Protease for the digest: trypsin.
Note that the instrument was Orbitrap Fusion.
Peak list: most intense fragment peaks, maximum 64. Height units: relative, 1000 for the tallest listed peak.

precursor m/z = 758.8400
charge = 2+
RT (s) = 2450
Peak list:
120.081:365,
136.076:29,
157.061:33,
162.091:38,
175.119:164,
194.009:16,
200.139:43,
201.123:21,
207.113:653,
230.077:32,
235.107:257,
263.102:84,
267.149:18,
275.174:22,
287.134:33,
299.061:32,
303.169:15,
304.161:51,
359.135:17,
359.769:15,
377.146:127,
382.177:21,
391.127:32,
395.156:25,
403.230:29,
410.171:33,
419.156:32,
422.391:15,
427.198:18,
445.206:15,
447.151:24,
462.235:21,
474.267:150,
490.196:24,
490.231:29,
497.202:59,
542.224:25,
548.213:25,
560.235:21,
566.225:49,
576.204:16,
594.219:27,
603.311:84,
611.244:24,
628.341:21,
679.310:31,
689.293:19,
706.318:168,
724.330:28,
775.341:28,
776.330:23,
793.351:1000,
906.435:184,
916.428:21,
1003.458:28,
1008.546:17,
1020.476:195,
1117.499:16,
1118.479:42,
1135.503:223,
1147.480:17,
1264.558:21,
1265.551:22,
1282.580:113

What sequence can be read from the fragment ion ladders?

Charge 2+ and m/z 758.8400 put the neutral mass of the precursor at 1515.665 Da.

Reading from the C-terminal end, the y series starts at water plus a proton (19.018):
y1 175.119: +156.101 = R
y2 304.161: +129.042 = E
y3 403.230: +99.069 = V
y4 474.267: +71.037 = A
y5 603.311: +129.044 = E
y6 706.318: +103.007 = C
y7 793.351: +87.033 = S
y8 906.435: +113.084 = L/I
y9 1020.476: +114.041 = N
y10 1135.503: +115.027 = D
y11 1282.580: +147.077 = F
Spacing between the final y ion and MH+: 234.09 = a gap that could be A + Y, or F + S, or H + P

b series, read from the N-terminus, starting from a proton (1.007):
b2 235.107: +234.100 = a gap that could be A + Y, or F + S, or H + P
b3 382.177: +147.070 = F
b4 497.202: +115.025 = D
b5 611.244: +114.042 = N
b6 724.330: +113.086 = L/I

The steps fix <gap 234.100>FDNLSCEAVER, where a mass stands for residues that they leave open. Each L may be isoleucine.

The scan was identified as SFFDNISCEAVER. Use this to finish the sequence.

234.100: SF, 234.100 by calculation
The peptide's calculated mass is 1515.666 Da.

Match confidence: high, 99%
Matched peaks: 175.119 = y1+ +R, 304.161 = y2+ +E, 403.230 = y3+ +V, 474.267 = y4+ +A, 603.311 = y5+ +E, 706.318 = y6+ +C, 793.351 = y7+ +S, 906.435 = y8+ +I, 1020.476 = y9+ +N, 1135.503 = y10+ +D, 1282.580 = y11+ +F, 235.107 = b2+ +SF, 382.177 = b3+ +F, 497.202 = b4+ +D, 611.244 = b5+ +N, 724.330 = b6+ +I, 287.134 = y2-NH3+, 689.293 = y6-NH3+, 775.341 = y7-H2O+, 776.330 = y7-NH3+, 445.206 = y8-NH3++, 1003.458 = y9-NH3+, 1117.499 = y10-H2O+, 1118.479 = y10-NH3+, 1264.558 = y11-H2O+, 1265.551 = y11-NH3+, 594.219 = b5-NH3+, 207.113 = a2+, 201.123 = int(IS), 230.077 = int(DN), 263.102 = int(FD), 377.146 = int(FDN), 391.127 = int(SCEA), 410.171 = int(FFD), 490.231 = int(FDNI), 120.081 = imm(F)